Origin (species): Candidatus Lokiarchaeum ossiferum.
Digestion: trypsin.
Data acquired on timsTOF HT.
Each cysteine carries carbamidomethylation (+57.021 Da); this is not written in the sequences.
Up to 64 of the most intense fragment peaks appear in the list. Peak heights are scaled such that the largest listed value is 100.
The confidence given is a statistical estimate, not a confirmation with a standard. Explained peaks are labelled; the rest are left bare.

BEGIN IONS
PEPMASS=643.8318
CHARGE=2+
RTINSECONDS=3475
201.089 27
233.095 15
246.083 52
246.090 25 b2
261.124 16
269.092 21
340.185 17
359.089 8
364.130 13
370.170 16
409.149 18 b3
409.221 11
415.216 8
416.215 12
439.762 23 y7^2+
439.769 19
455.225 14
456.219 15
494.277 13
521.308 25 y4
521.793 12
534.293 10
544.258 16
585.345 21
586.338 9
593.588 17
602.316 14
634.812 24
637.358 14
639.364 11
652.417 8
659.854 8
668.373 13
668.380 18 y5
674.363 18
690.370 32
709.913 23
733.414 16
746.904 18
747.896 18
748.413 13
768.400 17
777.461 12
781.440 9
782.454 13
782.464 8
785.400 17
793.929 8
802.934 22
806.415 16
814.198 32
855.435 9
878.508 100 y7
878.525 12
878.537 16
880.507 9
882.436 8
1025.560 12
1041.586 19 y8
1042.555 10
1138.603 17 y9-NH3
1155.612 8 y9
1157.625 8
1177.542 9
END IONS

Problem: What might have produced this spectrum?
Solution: MNYPLFINFK (near certain)

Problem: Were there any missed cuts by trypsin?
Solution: Zero.

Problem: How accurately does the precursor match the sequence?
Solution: We calculate m/z 643.8337, so the error is -3.0 ppm.

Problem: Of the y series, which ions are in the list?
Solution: y4, y5, y7, y8 and y9.